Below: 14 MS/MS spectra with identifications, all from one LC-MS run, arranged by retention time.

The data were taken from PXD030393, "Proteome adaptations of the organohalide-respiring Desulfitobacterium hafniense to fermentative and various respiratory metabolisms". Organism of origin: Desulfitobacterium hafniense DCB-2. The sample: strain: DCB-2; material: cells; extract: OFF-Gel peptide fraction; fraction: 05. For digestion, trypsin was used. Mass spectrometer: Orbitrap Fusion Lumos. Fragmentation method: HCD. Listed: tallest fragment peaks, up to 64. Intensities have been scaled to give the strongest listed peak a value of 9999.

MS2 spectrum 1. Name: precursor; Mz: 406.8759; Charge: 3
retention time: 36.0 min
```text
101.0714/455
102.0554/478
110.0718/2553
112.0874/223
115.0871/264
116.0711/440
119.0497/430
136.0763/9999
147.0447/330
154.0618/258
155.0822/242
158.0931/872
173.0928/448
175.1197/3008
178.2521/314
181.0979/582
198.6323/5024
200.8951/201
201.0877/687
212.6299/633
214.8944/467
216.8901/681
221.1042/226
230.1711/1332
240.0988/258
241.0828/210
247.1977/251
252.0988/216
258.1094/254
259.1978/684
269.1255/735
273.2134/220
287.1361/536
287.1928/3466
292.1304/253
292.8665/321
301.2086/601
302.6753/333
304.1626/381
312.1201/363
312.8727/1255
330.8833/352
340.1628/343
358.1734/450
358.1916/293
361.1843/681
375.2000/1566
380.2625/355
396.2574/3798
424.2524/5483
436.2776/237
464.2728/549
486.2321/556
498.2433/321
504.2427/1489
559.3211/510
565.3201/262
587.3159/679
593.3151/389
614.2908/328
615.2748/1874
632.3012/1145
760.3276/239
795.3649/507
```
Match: [TMT6plex]-GHYQEAER (0.99)
Matched intensity: 72%
Measured neutral mass: 1217.606 Da
Annotation:
| m/z | ion |
|---|---|
| 101.0714 | immonium Q |
| 102.0554 | immonium E |
| 110.0718 | immonium H |
| 112.0874 | immonium R-NH3 |
| 136.0763 | immonium Y |
| 158.0931 | y1-NH3+ |
| 173.0928 | EA-CO internal |
| 175.1197 | y1+ |
| 201.0877 | EA internal |
| 212.6299 | b2++ |
| 230.1711 | tag ion |
| 240.0988 | QE-H2O internal |
| 258.1094 | QE internal |
| 259.1978 | a1+ |
| 287.1361 | y2-NH3+ |
| 287.1928 | b1+ |
| 292.1304 | YQ internal |
| 304.1626 | y2+ |
| 358.1734 | y3-NH3+ |
| 358.1916 | b4++ |
| 375.2000 | y3+ |
| 396.2574 | a2+ |
| 424.2524 | b2+ |
| 486.2321 | y4-H2O+ |
| 504.2427 | y4+ |
| 559.3211 | a3+ |
| 587.3159 | b3+ |
| 614.2908 | y5-H2O+ |
| 615.2748 | y5-NH3+ |
| 632.3012 | y5+ |
| 795.3649 | y6+ |

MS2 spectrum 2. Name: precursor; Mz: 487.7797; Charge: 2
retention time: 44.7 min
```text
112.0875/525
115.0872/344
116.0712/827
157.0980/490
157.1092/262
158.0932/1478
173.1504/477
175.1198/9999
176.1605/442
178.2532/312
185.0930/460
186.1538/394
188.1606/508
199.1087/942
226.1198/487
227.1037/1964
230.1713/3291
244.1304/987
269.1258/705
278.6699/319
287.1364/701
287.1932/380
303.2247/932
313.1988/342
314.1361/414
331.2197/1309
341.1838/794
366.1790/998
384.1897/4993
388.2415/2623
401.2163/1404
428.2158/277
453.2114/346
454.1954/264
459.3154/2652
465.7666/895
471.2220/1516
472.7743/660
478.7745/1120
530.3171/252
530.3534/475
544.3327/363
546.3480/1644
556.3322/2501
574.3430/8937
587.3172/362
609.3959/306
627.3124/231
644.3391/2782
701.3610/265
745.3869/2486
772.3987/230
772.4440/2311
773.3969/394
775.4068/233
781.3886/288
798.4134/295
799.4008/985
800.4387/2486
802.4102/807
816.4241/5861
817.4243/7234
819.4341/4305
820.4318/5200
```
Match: [TMT6plex]-TGVSPER (0.85)
Matched intensity: 61%
Measured neutral mass: 973.545 Da
Annotation:
| m/z | ion |
|---|---|
| 112.0875 | immonium R-NH3 |
| 157.0980 | GV internal |
| 157.1092 | y1-H2O+ |
| 158.0932 | y1-NH3+ |
| 175.1198 | y1+ |
| 185.0930 | SP internal |
| 199.1087 | PE-CO internal |
| 226.1198 | GVS-H2O internal |
| 227.1037 | PE internal |
| 230.1713 | tag ion |
| 244.1304 | GVS internal |
| 287.1364 | y2-NH3+ |
| 303.2247 | a1+ |
| 314.1361 | SPE internal |
| 331.2197 | b1+ |
| 341.1838 | GVSP internal |
| 384.1897 | y3-NH3+ |
| 388.2415 | b2+ |
| 401.2163 | y3+ |
| 459.3154 | a3+ |
| 471.2220 | y4-NH3+ |
| 478.7745 | parent-H2O++ |
| 546.3480 | a4+ |
| 556.3322 | b4-H2O+ |
| 574.3430 | b4+ |
| 587.3172 | y5+ |
| 627.3124 | y6-NH3+ |
| 644.3391 | y6+ |
| 772.4440 | a6+ |
| 800.4387 | b6+ |

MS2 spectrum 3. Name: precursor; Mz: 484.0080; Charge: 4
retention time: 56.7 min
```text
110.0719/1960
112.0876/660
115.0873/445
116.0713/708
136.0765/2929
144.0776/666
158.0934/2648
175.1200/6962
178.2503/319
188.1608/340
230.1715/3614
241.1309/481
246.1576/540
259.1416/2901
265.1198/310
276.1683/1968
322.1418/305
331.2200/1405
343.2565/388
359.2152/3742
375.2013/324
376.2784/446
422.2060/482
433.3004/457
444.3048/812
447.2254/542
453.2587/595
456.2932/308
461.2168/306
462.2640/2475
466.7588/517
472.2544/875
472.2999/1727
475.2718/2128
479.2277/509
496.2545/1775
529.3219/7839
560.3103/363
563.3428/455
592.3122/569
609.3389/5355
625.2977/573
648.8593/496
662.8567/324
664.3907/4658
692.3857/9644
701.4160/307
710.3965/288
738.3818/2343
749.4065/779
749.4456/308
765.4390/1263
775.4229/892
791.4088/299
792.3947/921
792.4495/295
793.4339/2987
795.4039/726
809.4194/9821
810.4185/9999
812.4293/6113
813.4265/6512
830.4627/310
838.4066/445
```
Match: [TMT6plex]-GC[Carbamidomethyl]LYDK[TMT6plex]EHPEAR (0.90)
Matched intensity: 18%
Measured neutral mass: 1932.003 Da
Annotation:
| m/z | ion |
|---|---|
| 110.0719 | immonium H |
| 112.0876 | immonium R-NH3 |
| 136.0765 | immonium Y |
| 158.0934 | y1-NH3+ |
| 175.1200 | y1+ |
| 230.1715 | tag ion |
| 246.1576 | y2+ |
| 375.2013 | y3+ |
| 447.2254 | b2+ |
| 472.2544 | y4+ |
| 560.3103 | b3+ |
| 662.8567 | b7++ |
| 838.4066 | b5+ |

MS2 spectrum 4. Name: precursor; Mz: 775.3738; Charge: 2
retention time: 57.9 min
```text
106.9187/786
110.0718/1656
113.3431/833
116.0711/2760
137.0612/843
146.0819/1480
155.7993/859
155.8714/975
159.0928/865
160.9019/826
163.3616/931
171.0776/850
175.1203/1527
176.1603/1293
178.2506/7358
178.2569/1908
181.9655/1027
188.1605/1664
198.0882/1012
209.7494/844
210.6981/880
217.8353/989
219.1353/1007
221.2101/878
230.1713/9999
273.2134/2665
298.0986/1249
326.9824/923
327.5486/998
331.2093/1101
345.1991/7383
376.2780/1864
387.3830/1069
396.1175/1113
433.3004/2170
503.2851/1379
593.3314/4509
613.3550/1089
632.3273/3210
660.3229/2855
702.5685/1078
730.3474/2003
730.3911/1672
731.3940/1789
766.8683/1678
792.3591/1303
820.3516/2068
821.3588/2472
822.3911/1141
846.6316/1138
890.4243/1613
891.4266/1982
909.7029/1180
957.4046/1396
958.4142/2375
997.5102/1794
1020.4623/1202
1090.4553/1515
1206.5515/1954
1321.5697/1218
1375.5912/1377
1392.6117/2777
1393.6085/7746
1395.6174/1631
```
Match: [TMT6plex]-DWEC[Carbamidomethyl]HC[Carbamidomethyl]GK[TMT6plex] (0.99)
Matched intensity: 34%
Measured neutral mass: 1548.733 Da
Annotation:
| m/z | ion |
|---|---|
| 110.0718 | immonium H |
| 159.0928 | immonium W |
| 230.1713 | tag ion |
| 345.1991 | b1+ |
| 376.2780 | y1+ |
| 433.3004 | y2+ |
| 503.2851 | a2+ |
| 593.3314 | y3+ |
| 632.3273 | a3+ |
| 660.3229 | b3+ |
| 730.3911 | y4+ |
| 792.3591 | a4+ |
| 820.3516 | b4+ |
| 890.4243 | y5+ |

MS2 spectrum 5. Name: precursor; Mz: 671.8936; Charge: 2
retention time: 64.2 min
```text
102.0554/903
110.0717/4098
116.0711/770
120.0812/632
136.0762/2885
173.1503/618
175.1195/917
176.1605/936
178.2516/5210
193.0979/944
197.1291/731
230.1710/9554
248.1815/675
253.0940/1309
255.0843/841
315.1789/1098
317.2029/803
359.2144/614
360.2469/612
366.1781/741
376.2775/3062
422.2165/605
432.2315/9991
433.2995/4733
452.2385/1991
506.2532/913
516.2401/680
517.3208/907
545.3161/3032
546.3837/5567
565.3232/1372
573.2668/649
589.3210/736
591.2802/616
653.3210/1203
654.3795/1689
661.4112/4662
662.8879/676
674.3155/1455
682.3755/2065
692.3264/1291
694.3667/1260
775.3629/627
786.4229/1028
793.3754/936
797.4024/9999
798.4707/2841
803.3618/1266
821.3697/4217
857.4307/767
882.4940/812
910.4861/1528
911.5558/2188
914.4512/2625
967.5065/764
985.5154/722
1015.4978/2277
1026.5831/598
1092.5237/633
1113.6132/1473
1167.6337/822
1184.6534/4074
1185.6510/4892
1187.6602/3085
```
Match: [TMT6plex]-SDLHDIGK[TMT6plex] (0.99)
Matched intensity: 54%
Measured neutral mass: 1341.773 Da
Annotation:
| m/z | ion |
|---|---|
| 110.0717 | immonium H |
| 230.1710 | tag ion |
| 253.0940 | HD internal |
| 317.2029 | b1+ |
| 366.1781 | DLH internal |
| 376.2775 | y1+ |
| 432.2315 | b2+ |
| 433.2995 | y2+ |
| 517.3208 | a3+ |
| 545.3161 | b3+ |
| 546.3837 | y3+ |
| 654.3795 | a4+ |
| 661.4112 | y4+ |
| 662.8879 | parent-H2O++ |
| 682.3755 | b4+ |
| 797.4024 | b5+ |
| 798.4707 | y5+ |
| 882.4940 | a6+ |
| 910.4861 | b6+ |
| 911.5558 | y6+ |
| 967.5065 | b7+ |
| 1026.5831 | y7+ |

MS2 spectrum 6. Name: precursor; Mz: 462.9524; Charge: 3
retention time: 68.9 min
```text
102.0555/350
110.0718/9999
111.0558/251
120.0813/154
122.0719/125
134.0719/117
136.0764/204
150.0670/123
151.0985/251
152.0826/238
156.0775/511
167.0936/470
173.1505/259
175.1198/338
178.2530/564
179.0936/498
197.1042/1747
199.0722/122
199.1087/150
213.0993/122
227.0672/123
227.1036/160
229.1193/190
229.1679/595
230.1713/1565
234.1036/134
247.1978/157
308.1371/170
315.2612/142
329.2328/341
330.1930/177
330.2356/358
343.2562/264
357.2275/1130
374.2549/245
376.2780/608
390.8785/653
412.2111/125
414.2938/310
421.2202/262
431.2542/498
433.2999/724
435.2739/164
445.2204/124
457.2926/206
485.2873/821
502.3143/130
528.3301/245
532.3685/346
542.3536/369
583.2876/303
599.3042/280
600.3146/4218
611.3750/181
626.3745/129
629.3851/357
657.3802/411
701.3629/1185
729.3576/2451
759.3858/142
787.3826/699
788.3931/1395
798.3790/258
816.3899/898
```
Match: [TMT6plex]-IAQSPEVGK[TMT6plex] (0.90)
Matched intensity: 13%
Measured neutral mass: 1385.835 Da
Annotation:
| m/z | ion |
|---|---|
| 102.0555 | immonium E |
| 230.1713 | tag ion |
| 315.2612 | a1+ |
| 343.2562 | b1+ |
| 376.2780 | y1+ |
| 414.2938 | b2+ |
| 433.2999 | y2+ |
| 532.3685 | y3+ |
| 542.3536 | b3+ |
| 611.3750 | b4-H2O+ |
| 629.3851 | b4+ |

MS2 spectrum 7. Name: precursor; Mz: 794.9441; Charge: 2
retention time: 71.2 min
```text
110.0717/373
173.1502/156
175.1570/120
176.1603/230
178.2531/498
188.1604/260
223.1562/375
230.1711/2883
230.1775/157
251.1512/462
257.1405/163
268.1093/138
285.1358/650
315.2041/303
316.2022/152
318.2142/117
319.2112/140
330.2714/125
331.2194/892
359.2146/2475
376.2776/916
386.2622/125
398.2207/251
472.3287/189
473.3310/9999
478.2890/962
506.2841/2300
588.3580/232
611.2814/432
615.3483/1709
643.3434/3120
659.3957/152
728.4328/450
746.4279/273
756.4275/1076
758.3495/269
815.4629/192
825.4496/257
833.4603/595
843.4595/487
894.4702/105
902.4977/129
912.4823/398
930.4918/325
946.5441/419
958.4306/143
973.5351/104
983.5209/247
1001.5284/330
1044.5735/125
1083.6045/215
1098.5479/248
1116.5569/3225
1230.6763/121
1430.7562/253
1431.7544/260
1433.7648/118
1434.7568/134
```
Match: [TMT6plex]-EFHLSSADPK[TMT6plex] (0.99)
Matched intensity: 89%
Measured neutral mass: 1587.874 Da
Annotation:
| m/z | ion |
|---|---|
| 110.0717 | immonium H |
| 223.1562 | HL-CO internal |
| 230.1711 | tag ion |
| 251.1512 | HL internal |
| 257.1405 | FH-CO internal |
| 285.1358 | FH internal |
| 331.2194 | a1+ |
| 359.2146 | b1+ |
| 376.2776 | y1+ |
| 398.2207 | FHL internal |
| 473.3310 | y2+ |
| 478.2890 | a2+ |
| 506.2841 | b2+ |
| 588.3580 | y3+ |
| 615.3483 | a3+ |
| 643.3434 | b3+ |
| 659.3957 | y4+ |
| 728.4328 | a4+ |
| 746.4279 | y5+ |
| 756.4275 | b4+ |
| 815.4629 | a5+ |
| 825.4496 | b5-H2O+ |
| 833.4603 | y6+ |
| 843.4595 | b5+ |
| 902.4977 | a6+ |
| 912.4823 | b6-H2O+ |
| 930.4918 | b6+ |
| 946.5441 | y7+ |
| 973.5351 | a7+ |
| 983.5209 | b7-H2O+ |
| 1001.5284 | b7+ |
| 1083.6045 | y8+ |
| 1098.5479 | b8-H2O+ |
| 1116.5569 | b8+ |
| 1230.6763 | y9+ |

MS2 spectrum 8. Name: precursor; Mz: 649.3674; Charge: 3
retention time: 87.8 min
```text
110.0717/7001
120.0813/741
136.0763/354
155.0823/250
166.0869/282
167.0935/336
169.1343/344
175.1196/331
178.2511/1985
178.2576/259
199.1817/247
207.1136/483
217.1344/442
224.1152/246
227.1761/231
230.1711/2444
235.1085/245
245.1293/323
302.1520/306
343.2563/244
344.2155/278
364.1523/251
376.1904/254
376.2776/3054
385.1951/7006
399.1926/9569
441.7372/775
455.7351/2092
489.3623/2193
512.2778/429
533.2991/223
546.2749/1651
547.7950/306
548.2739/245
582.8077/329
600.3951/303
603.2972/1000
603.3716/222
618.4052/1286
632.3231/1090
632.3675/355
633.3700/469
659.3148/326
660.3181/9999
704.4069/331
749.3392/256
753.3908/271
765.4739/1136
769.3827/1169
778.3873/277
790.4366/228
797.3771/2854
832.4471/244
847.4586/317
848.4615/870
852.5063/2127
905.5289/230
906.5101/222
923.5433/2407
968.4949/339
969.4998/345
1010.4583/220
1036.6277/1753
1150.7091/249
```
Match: [TMT6plex]-NSDGGHIIASFEIK[TMT6plex] (0.99)
Matched intensity: 74%
Measured neutral mass: 1945.080 Da
Annotation:
| m/z | ion |
|---|---|
| 110.0717 | immonium H |
| 120.0813 | immonium F |
| 199.1817 | II-CO internal |
| 207.1136 | SF-CO internal |
| 227.1761 | II internal |
| 230.1711 | tag ion |
| 235.1085 | SF internal |
| 344.2155 | b1+ |
| 364.1523 | SFE internal |
| 376.2776 | y1+ |
| 399.1926 | b6++ |
| 455.7351 | b7++ |
| 489.3623 | y2+ |
| 512.2778 | b8++ |
| 546.2749 | b3+ |
| 547.7950 | b9++ |
| 600.3951 | y3-H2O+ |
| 603.2972 | b4+ |
| 618.4052 | y3+ |
| 632.3231 | a5+ |
| 660.3181 | b5+ |
| 765.4739 | y4+ |
| 769.3827 | a6+ |
| 797.3771 | b6+ |
| 852.5063 | y5+ |
| 905.5289 | y6-H2O+ |
| 906.5101 | y6-NH3+ |
| 923.5433 | y6+ |
| 1036.6277 | y7+ |

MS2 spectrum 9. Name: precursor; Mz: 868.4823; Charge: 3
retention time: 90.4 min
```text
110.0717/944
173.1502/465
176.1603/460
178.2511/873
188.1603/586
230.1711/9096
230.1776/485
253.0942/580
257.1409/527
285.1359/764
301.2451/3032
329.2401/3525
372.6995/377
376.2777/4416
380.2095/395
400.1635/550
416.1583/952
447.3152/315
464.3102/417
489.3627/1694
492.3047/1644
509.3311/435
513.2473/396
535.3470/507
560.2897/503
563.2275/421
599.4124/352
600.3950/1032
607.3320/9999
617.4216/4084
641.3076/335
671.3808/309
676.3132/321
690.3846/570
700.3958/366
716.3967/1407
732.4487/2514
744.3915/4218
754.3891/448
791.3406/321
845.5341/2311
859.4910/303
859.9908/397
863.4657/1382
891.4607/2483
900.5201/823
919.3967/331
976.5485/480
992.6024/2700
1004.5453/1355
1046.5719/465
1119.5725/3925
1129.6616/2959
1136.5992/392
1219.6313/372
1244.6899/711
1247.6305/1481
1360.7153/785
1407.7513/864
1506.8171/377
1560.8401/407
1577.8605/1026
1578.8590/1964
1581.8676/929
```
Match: [TMT6plex]-K[TMT6plex]YEELGYGQLPIC[Carbamidomethyl]M[Oxidation]AK[TMT6plex] (0.90)
Matched intensity: 18%
Measured neutral mass: 2602.425 Da
Annotation:
| m/z | ion |
|---|---|
| 230.1711 | tag ion |
| 376.2777 | y1+ |
| 447.3152 | y2+ |
| 671.3808 | b7++ |
| 690.3846 | y4-CH4SO+ |
| 754.3891 | y4+ |
| 859.9908 | b11-H2O++ |
| 900.5201 | y6-CH4SO+ |
Probably mixed in: [TMT6plex]-VYDHFIDQIK[TMT6plex] (2+, m/z 868.50): y2+ 489.3627, b2+ 492.3047, b3+ 607.3320, y3+ 617.4216, y4+ 732.4487, b4+ 744.3915, y5+ 845.5341, b5+ 891.4607, y6+ 992.6024, b6+ 1004.5453, b7+ 1119.5725, y7+ 1129.6616, y8+ 1244.6899, b8+ 1247.6305, b9+ 1360.7153, y9+ 1407.7513

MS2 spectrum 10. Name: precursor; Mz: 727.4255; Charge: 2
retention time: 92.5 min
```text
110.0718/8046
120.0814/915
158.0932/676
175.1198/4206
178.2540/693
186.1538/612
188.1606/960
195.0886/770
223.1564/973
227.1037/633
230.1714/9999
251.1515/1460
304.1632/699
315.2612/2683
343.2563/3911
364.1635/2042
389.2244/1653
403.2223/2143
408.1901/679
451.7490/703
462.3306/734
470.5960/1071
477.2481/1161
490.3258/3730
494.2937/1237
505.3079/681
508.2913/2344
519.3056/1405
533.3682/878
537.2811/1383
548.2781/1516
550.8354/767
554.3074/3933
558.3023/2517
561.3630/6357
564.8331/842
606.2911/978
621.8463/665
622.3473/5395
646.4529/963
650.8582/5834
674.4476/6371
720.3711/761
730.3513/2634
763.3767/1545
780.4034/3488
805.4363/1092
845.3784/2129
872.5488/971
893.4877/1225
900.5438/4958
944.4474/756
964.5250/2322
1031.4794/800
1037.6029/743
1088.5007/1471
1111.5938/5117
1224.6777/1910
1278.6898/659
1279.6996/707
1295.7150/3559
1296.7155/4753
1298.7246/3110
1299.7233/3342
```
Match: [TMT6plex]-LFALPEHLER (0.99)
Matched intensity: 59%
Measured neutral mass: 1452.836 Da
Annotation:
| m/z | ion |
|---|---|
| 110.0718 | immonium H |
| 120.0814 | immonium F |
| 158.0932 | y1-NH3+ |
| 175.1198 | y1+ |
| 223.1564 | HL-CO internal |
| 227.1037 | PE internal |
| 230.1714 | tag ion |
| 251.1515 | HL internal |
| 304.1632 | y2+ |
| 315.2612 | a1+ |
| 343.2563 | b1+ |
| 364.1635 | PEH internal |
| 462.3306 | a2+ |
| 477.2481 | LPEH internal |
| 490.3258 | b2+ |
| 519.3056 | b7++ |
| 533.3682 | a3+ |
| 537.2811 | y4-NH3+ |
| 554.3074 | y4+ |
| 561.3630 | b3+ |
| 606.2911 | PEHLE internal |
| 646.4529 | a4+ |
| 674.4476 | b4+ |
| 763.3767 | y6-NH3+ |
| 780.4034 | y6+ |
| 872.5488 | a6+ |
| 893.4877 | y7+ |
| 900.5438 | b6+ |
| 964.5250 | y8+ |
| 1037.6029 | b7+ |
| 1111.5938 | y9+ |

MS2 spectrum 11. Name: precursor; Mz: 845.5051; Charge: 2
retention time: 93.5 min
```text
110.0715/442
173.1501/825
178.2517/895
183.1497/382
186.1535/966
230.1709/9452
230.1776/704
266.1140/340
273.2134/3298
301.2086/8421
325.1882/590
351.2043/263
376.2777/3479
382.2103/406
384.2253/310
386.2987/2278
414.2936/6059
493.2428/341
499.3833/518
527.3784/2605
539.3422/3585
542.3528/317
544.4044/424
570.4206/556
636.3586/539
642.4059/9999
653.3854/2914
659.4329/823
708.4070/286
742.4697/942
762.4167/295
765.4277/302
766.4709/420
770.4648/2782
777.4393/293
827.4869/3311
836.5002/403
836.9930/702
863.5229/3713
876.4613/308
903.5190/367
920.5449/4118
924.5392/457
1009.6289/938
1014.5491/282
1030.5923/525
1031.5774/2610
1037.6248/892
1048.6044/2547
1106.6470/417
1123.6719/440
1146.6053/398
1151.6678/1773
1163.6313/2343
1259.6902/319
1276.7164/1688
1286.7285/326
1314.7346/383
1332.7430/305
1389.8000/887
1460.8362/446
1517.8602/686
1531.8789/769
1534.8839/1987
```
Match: [TMT6plex]-AILDQGPLNYK[TMT6plex] (0.99)
Matched intensity: 85%
Measured neutral mass: 1688.996 Da
Annotation:
| m/z | ion |
|---|---|
| 230.1709 | tag ion |
| 273.2134 | a1+ |
| 301.2086 | b1+ |
| 325.1882 | PLN internal |
| 376.2777 | y1+ |
| 382.2103 | GPLN internal |
| 386.2987 | a2+ |
| 414.2936 | b2+ |
| 499.3833 | a3+ |
| 527.3784 | b3+ |
| 539.3422 | y2+ |
| 636.3586 | y3-NH3+ |
| 642.4059 | b4+ |
| 653.3854 | y3+ |
| 742.4697 | a5+ |
| 766.4709 | y4+ |
| 770.4648 | b5+ |
| 827.4869 | b6+ |
| 836.5002 | parent-H2O++ |
| 836.9930 | parent-NH3++ |
| 863.5229 | y5+ |
| 903.5190 | y6-NH3+ |
| 920.5449 | y6+ |
| 924.5392 | b7+ |
| 1009.6289 | a8+ |
| 1031.5774 | y7-NH3+ |
| 1037.6248 | b8+ |
| 1048.6044 | y7+ |
| 1123.6719 | a9+ |
| 1146.6053 | y8-NH3+ |
| 1151.6678 | b9+ |
| 1163.6313 | y8+ |
| 1259.6902 | y9-NH3+ |
| 1276.7164 | y9+ |
| 1314.7346 | b10+ |
| 1389.8000 | y10+ |

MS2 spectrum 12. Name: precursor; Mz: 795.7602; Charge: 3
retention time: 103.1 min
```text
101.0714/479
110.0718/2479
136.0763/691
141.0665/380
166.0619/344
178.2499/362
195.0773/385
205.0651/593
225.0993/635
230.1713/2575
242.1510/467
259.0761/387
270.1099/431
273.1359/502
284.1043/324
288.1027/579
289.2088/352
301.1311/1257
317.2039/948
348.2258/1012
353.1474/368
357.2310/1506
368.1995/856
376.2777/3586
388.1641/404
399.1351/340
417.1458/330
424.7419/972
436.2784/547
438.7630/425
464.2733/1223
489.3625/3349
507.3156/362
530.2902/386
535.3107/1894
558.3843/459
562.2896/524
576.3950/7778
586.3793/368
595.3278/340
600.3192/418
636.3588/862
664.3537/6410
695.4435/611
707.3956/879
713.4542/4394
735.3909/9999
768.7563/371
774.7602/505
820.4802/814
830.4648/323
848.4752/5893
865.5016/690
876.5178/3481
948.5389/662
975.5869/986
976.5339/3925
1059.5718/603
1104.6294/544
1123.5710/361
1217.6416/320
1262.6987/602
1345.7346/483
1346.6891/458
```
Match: [TMT6plex]-SFAEALQM[Oxidation]GTEVYHSLK[TMT6plex] (0.99)
Matched intensity: 89%
Measured neutral mass: 2384.259 Da
Annotation:
| m/z | ion |
|---|---|
| 101.0714 | immonium Q |
| 110.0718 | immonium H |
| 136.0763 | immonium Y |
| 205.0651 | M[Oxidation]G internal |
| 225.0993 | HS internal |
| 230.1713 | tag ion |
| 242.1510 | LQ internal |
| 273.1359 | YH-CO internal |
| 289.2088 | a1+ |
| 301.1311 | YH internal |
| 317.2039 | b1+ |
| 348.2258 | y4-H2O++ |
| 357.2310 | y4++ |
| 376.2777 | y1+ |
| 388.1641 | YHS internal |
| 436.2784 | a2+ |
| 438.7630 | y5++ |
| 464.2733 | b2+ |
| 489.3625 | y2+ |
| 507.3156 | a3+ |
| 535.3107 | b3+ |
| 558.3843 | y3-H2O+ |
| 576.3950 | y3+ |
| 636.3588 | a4+ |
| 664.3537 | b4+ |
| 695.4435 | y4-H2O+ |
| 707.3956 | a5+ |
| 713.4542 | y4+ |
| 735.3909 | b5+ |
| 820.4802 | a6+ |
| 830.4648 | b6-H2O+ |
| 848.4752 | b6+ |
| 876.5178 | y5+ |
| 948.5389 | a7+ |
| 975.5869 | y6+ |
| 976.5339 | b7+ |
| 1059.5718 | b8-CH4SO+ |
| 1104.6294 | y7+ |
| 1123.5710 | b8+ |
| 1217.6416 | b10-CH4SO+ |
| 1262.6987 | y9+ |
| 1345.7346 | y10-CH4SO+ |
| 1346.6891 | b11-CH4SO+ |

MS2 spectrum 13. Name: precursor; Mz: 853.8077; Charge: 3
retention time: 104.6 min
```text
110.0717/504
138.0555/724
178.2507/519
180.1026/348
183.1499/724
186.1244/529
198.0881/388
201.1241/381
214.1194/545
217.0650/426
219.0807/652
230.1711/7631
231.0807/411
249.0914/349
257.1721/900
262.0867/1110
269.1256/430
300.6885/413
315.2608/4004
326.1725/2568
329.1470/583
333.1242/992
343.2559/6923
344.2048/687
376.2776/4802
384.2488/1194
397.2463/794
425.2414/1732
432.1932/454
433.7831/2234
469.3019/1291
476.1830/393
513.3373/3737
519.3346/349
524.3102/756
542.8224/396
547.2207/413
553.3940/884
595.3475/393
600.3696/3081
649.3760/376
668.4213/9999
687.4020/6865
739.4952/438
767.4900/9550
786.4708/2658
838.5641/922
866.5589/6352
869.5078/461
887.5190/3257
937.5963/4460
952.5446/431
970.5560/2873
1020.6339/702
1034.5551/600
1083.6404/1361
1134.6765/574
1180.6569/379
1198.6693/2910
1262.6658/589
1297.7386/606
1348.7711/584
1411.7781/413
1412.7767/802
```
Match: [TMT6plex]-IPIDVVAM[Oxidation]NVDLM[Oxidation]TVSSHK[TMT6plex] (0.99)
Matched intensity: 90%
Measured neutral mass: 2558.401 Da
Annotation:
| m/z | ion |
|---|---|
| 110.0717 | immonium H |
| 186.1244 | NV-CO internal |
| 201.1241 | TV internal |
| 214.1194 | NV internal |
| 219.0807 | AM[Oxidation] internal |
| 230.1711 | tag ion |
| 231.0807 | M[Oxidation]T-H2O internal |
| 249.0914 | M[Oxidation]T internal |
| 257.1721 | y2++ |
| 262.0867 | M[Oxidation]N internal |
| 300.6885 | y3++ |
| 315.2608 | a1+ |
| 326.1725 | PID internal |
| 329.1470 | NVD internal |
| 333.1242 | AM[Oxidation]N internal |
| 343.2559 | b1+ |
| 344.2048 | y4++ |
| 376.2776 | y1+ |
| 425.2414 | PIDV internal |
| 432.1932 | VAM[Oxidation]N internal |
| 476.1830 | M[Oxidation]NVD internal |
| 513.3373 | y2+ |
| 524.3102 | PIDVV internal |
| 553.3940 | b3+ |
| 595.3475 | PIDVVA internal |
| 600.3696 | y3+ |
| 668.4213 | b4+ |
| 687.4020 | y4+ |
| 739.4952 | a5+ |
| 767.4900 | b5+ |
| 786.4708 | y5+ |
| 838.5641 | a6+ |
| 866.5589 | b6+ |
| 869.5078 | y6-H2O+ |
| 887.5190 | y6+ |
| 937.5963 | b7+ |
| 970.5560 | y7-CH4SO+ |
| 1020.6339 | b8-CH4SO+ |
| 1034.5551 | y7+ |
| 1083.6404 | y8-CH4SO+ |
| 1134.6765 | b9-CH4SO+ |
| 1180.6569 | b9-H2O+ |
| 1198.6693 | b9+ |
| 1262.6658 | y9+ |
| 1297.7386 | b10+ |
| 1348.7711 | b11-CH4SO+ |
| 1411.7781 | y11-CH4SO+ |
| 1412.7767 | b11+ |

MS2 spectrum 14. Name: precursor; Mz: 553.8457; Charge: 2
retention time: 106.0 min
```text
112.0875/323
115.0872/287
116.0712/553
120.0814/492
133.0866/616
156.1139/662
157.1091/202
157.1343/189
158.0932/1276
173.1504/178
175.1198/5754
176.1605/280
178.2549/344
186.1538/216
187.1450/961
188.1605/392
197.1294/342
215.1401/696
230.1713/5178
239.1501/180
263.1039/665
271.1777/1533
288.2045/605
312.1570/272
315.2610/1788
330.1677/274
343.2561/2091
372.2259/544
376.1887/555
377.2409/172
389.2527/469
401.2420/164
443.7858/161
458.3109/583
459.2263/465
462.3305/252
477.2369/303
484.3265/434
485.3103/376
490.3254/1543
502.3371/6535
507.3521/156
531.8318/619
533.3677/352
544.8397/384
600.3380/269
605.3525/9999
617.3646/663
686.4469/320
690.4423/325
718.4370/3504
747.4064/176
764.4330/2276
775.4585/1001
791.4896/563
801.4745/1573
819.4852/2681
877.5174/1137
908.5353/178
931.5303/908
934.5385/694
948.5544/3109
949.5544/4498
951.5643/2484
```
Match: [TMT6plex]-IFDLTLR (0.99)
Matched intensity: 73%
Measured neutral mass: 1105.677 Da
Annotation:
| m/z | ion |
|---|---|
| 112.0875 | immonium R-NH3 |
| 120.0814 | immonium F |
| 157.1091 | y1-H2O+ |
| 158.0932 | y1-NH3+ |
| 175.1198 | y1+ |
| 187.1450 | LT-CO internal |
| 197.1294 | LT-H2O internal |
| 215.1401 | LT internal |
| 230.1713 | tag ion |
| 263.1039 | FD internal |
| 271.1777 | y2-NH3+ |
| 288.2045 | y2+ |
| 312.1570 | DLT-H2O internal |
| 315.2610 | a1+ |
| 330.1677 | DLT internal |
| 343.2561 | b1+ |
| 372.2259 | y3-NH3+ |
| 376.1887 | FDL internal |
| 389.2527 | y3+ |
| 462.3305 | a2+ |
| 477.2369 | FDLT internal |
| 484.3265 | y4-H2O+ |
| 485.3103 | y4-NH3+ |
| 490.3254 | b2+ |
| 502.3371 | y4+ |
| 544.8397 | parent-H2O++ |
| 600.3380 | y5-NH3+ |
| 605.3525 | b3+ |
| 617.3646 | y5+ |
| 690.4423 | a4+ |
| 718.4370 | b4+ |
| 747.4064 | y6-NH3+ |
| 764.4330 | y6+ |
| 791.4896 | a5+ |
| 801.4745 | b5-H2O+ |
| 819.4852 | b5+ |